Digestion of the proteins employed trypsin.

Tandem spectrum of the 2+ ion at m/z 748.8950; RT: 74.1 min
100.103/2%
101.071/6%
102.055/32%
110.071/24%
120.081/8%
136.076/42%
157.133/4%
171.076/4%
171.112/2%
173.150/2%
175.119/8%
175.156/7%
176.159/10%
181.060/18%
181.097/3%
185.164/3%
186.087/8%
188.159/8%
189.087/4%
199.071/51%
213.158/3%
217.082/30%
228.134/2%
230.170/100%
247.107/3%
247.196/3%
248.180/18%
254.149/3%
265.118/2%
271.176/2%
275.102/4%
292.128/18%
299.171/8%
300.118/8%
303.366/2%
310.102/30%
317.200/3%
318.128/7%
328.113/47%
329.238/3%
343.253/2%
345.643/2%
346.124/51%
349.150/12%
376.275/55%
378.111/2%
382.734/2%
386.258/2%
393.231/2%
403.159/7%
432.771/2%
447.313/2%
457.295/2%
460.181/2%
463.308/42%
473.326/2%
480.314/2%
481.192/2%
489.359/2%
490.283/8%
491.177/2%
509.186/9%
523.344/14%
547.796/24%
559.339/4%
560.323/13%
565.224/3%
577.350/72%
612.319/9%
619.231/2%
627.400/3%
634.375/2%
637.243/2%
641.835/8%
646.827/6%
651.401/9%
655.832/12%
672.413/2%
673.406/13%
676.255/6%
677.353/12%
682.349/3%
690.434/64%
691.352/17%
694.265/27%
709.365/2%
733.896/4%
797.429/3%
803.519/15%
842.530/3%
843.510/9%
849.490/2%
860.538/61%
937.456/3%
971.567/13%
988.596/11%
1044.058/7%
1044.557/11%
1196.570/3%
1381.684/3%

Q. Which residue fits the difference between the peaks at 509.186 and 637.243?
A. The match is glutamine (Q): gap 128.057, residue mass 128.059.

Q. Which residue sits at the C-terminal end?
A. K, that is, lysine.

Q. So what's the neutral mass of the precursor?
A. The value is 1495.775 Da, the product of (m/z − 1.00728) and 2.

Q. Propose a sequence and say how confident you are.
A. (+42.01)-SSEYQGLLNSK(+229.16) - 99%

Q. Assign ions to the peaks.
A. 230.170 -> intact tag | 577.350 -> y_3 | 690.434 -> y_4 | 860.538 -> y_6 | 376.275 -> y_1 | 199.071 -> b_2-H2O | 346.124 -> b_3 | 328.113 -> b_3-H2O | 136.076 -> immonium Y | 463.308 -> y_2 | 102.055 -> a_1 | 217.082 -> b_2 | 694.265 -> b_6 | 292.128 -> internal-YQ | 803.519 -> y_5 | 971.567 -> y_7-NH3 | 673.406 -> y_4-NH3 | 560.323 -> y_3-NH3 | 349.150 -> internal-YQG | 988.596 -> y_7 | 509.186 -> b_4 | 843.510 -> y_6-NH3 | 186.087 -> internal-QG | 299.171 -> internal-QGL | 318.128 -> a_3 | 676.255 -> b_6-H2O | 101.071 -> immonium Q | 189.087 -> a_2 | 559.339 -> y_3-H2O | 842.530 -> y_6-H2O | 619.231 -> b_5-H2O | 171.112 -> internal-GL | 228.134 -> internal-LN | 637.243 -> b_5 | 491.177 -> b_4-H2O | 481.192 -> a_4

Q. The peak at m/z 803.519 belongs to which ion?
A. m/z 803.519 = y_5; the last 5 residues (LLNSK), charge 1+.

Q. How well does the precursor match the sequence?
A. Computed m/z 748.8933, giving +2.2 ppm error.

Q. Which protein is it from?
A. COPI associated protein (PF3D7_1409400, Q8IM01), residues 2 to 12.